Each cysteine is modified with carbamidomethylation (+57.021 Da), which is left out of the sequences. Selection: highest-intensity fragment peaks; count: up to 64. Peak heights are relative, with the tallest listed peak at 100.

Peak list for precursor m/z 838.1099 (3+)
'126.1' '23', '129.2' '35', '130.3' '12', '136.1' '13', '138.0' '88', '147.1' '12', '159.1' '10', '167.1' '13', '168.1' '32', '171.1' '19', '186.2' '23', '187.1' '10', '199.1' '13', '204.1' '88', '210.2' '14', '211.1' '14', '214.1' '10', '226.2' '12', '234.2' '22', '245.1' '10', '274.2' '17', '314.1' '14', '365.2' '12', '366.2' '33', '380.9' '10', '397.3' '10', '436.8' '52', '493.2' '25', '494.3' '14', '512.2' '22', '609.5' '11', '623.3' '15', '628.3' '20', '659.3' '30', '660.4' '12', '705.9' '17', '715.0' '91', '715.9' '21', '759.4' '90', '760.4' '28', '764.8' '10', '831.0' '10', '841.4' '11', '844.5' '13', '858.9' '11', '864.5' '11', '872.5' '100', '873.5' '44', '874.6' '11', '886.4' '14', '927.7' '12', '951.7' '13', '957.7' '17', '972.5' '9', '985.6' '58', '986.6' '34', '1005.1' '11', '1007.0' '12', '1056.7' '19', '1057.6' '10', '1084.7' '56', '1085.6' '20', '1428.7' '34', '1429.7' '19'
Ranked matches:
#1 NRPFLMIIVPTDTQNIFFMSK, 0.99
Mods: none; Elemental formula: C116H182N28O30S2; Theoretical neutral mass: 2511.3018 Da; Precursor error: +2.4 ppm; Matched intensity: 56%; Backbone bonds with an ion: 12 of 20; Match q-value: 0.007; Source protein: Alpha-1-antichymotrypsin (SERPINA3, P01011); Organism: Homo sapiens; Measured neutral mass: 2511.308 Da
Annotation:
  872.5 b7
  715.0 y12++
  759.4 b6
  985.6 b8
  1084.7 b9
  436.8 b7++
  873.5 b7 isotope
  129.2 y1-H2O
  986.6 b8 isotope
  1428.7 y12
  659.3 y5
  760.4 b6 isotope
  234.2 y2
  512.2 y4
  628.3 b5
  1085.6 b9 isotope
  1429.7 y12 isotope
  1056.7 a9
  705.9 y12-H2O++
  886.4 y7
  844.5 a7
  136.1 b2++
  147.1 y1
  365.2 y3
  927.7 b16++
  660.4 y5 isotope
  764.8 y13++

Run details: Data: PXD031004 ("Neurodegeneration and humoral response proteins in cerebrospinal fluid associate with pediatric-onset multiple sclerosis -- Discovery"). Sample from Homo sapiens. Recorded for this sample: material: cerebrospinal fluid; time: first demyelinating attack. Protein cleavage by trypsin. Analysis was carried out on Orbitrap Fusion. Fragment masses are of low resolution, good to about 0.5 m/z.